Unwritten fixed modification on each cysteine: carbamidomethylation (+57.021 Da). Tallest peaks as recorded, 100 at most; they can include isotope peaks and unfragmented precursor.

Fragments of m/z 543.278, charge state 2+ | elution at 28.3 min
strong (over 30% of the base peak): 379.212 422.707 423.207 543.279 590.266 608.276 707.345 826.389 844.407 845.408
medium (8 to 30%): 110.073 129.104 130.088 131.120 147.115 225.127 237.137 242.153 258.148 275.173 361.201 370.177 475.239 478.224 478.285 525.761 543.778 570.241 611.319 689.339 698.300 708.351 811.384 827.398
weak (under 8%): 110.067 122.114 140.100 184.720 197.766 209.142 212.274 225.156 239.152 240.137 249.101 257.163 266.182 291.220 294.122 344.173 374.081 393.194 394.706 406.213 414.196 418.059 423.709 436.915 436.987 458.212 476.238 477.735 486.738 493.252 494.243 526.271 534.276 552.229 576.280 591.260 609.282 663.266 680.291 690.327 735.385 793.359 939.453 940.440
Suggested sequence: LQHVDSMQK (secure, 99%)
Intensity explained: 80% | Backbone bonds with an ion: 8 of 8 | Protein: Monoglyceride lipase (MGLL, Q99685) | Protein positions: 101-109 | Neutral mass: 1084.541 Da | Residues the ladder does not order: none
Interpreted peaks: 110.073 is immonium H; 129.104 is y1-H2O; 130.088 is y1-NH3; 147.115 is y1; 209.142 is int. HV-CO; 225.127 is b2-NH3; 237.137 is int. HV; 242.153 is b2; 257.163 is y2-H2O; 258.148 is y2-NH3; 275.173 is y2; 361.201 is b3-H2O; 379.212 is b3; 406.213 is y3; 414.196 is y7-NH3²⁺; 422.707 is y7²⁺; 423.207 is y7²⁺ M+1; 423.709 is y7²⁺ M+2; 475.239 is y4-H2O; 477.735 is y8-H2O²⁺; 478.224 is y8-NH3²⁺; 478.285 is b4; 486.738 is y8²⁺; 493.252 is y4; 534.276 is precursor-H2O²⁺; 543.279 is precursor²⁺; 543.778 is precursor²⁺ M+1; 576.280 is b5-NH3; 590.266 is y5-H2O; 608.276 is y5; 609.282 is y5 M+1; 689.339 is y6-H2O; 690.327 is y6-NH3; 707.345 is y6; 708.351 is y6 M+1; 811.384 is b7; 826.389 is y7-H2O; 827.398 is y7-H2O M+1; 844.407 is y7; 845.408 is y7 M+1; 939.453 is b8

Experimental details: Organism(s): Homo sapiens. Precursor fragmentation: HCD.